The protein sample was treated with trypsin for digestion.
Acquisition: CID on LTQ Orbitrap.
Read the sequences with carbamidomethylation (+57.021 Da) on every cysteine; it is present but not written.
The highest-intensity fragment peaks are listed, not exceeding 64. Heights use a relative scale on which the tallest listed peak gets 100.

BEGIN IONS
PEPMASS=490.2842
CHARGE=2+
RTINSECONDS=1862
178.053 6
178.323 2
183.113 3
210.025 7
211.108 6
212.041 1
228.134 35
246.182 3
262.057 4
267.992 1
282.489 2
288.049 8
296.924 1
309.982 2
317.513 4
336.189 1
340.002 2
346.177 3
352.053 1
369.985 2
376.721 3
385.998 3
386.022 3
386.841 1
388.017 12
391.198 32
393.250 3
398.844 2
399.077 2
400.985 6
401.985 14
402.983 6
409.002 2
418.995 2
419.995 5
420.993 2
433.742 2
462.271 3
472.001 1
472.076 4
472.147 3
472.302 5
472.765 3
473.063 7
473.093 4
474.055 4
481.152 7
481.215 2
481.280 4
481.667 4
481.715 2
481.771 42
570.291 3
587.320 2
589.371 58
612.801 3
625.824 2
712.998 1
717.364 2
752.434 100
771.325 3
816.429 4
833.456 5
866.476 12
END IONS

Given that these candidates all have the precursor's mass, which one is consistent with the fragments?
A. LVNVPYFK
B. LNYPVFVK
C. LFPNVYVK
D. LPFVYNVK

B: LNYPVFVK.

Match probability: 99%
Ions assigned: y6 = 752.434, y5 = 589.371, precursor-NH3²⁺ = 481.771, b2 = 228.134, b3 = 391.198, y7 = 866.476, b2-NH3 = 211.108, b7 = 833.456, precursor-H2O²⁺ = 481.280, b7-NH3 = 816.429, y3 = 393.250, y2 = 246.182, y6²⁺ = 376.721, b5-NH3 = 570.291, b5 = 587.320, y7²⁺ = 433.742, b6-NH3 = 717.364